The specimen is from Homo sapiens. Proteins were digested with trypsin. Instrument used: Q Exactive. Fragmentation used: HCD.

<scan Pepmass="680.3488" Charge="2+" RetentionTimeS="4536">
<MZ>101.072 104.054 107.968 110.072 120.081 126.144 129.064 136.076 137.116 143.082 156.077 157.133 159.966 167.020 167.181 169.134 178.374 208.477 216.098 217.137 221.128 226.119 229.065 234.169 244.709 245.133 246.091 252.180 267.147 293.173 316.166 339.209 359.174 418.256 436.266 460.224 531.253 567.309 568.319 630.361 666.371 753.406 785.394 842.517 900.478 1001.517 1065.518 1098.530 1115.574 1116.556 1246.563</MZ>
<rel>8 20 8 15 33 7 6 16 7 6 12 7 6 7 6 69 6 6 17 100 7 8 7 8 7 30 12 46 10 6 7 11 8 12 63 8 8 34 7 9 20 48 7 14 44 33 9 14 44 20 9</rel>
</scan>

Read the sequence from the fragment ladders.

The precursor is at m/z 680.3488, its charge is 2+, and its neutral mass is 1358.683 Da.

y series, C-terminal end first, starting from the mass of water plus a proton (19.018):
y 252.180: +233.162 = an unassigned stretch
y 339.209: +87.029 = S
y 436.266: +97.057 = P
y 567.309: +131.043 = M
y 666.371: +99.062 = V
y 753.406: +87.035 = S
y 900.478: +147.072 = F
y 1001.517: +101.039 = T
y 1115.574: +114.057 = N
Subtract the last y ion from the whole peptide (MH+): 244.12 = possibly F + P, or L/I + M

b series, read from the N-terminus, starting from a proton (1.007):
b2 245.133: +244.126 = possibly F + P, or L/I + M
b3 359.174: +114.041 = N
b4 460.224: +101.050 = T

Sequence with mass gaps: [244.126 Da]NTFSVMPS[233.162 Da].

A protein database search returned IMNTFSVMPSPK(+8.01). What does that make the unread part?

IM accounts for the 244.126 gap (calc. 244.125).
PK(+8.01) accounts for the 233.162 gap (calc. 233.162).
Calculated mass 1358.682 Da; observed 1358.683 Da.

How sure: 99%
Peak annotations:
m/z 104.054: immonium M
m/z 120.081: immonium F
m/z 137.116: y1-H2O
m/z 216.098: internal-NT
m/z 217.137: a2
m/z 234.169: y2-H2O
m/z 245.133: b2
m/z 246.091: internal-MN
m/z 252.180: y2
m/z 339.209: y3
m/z 359.174: b3
m/z 418.256: y4-H2O
m/z 436.266: y4
m/z 460.224: b4
m/z 567.309: y5
m/z 666.371: y6
m/z 753.406: y7
m/z 900.478: y8
m/z 1001.517: y9
m/z 1098.530: y10-NH3
m/z 1115.574: y10